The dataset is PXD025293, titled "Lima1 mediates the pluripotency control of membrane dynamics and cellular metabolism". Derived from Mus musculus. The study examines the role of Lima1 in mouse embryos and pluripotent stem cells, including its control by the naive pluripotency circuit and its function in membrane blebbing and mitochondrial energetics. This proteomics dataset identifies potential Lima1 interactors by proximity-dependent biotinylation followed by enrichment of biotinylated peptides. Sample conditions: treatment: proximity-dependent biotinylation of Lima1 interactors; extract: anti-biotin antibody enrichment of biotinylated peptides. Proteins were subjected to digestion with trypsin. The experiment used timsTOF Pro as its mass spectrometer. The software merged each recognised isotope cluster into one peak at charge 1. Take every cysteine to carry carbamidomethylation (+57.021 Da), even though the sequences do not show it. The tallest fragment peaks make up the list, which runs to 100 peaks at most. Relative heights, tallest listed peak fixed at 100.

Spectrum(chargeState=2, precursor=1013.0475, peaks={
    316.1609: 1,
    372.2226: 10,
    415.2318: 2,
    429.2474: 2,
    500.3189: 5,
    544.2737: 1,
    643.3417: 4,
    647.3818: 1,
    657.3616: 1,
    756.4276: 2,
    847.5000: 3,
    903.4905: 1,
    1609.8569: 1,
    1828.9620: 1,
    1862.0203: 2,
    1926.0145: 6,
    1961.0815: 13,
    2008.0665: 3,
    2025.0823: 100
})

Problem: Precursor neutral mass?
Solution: Applying (m/z − 1.00728) × 2 yields 2024.080 Da.

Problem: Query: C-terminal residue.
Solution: Lysine, K.

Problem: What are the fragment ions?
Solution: 2025.0823 [p], 372.2226 [y4], 1926.0145 [y17], 500.3189 [y5], 643.3417 [b6], 847.5000 [y8], 1862.0203 [y17-CH4SO], 756.4276 [b7], 429.2474 [internal PAFL], 415.2318 [b4], 903.4905 [b8], 1828.9620 [y16], 647.3818 [y6], 544.2737 [internal PAFLD], 657.3616 [internal PAFLDL]

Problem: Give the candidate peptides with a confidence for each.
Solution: VPAFLDLFM(+15.99)QSLFKPGAK
How sure: very high, 99%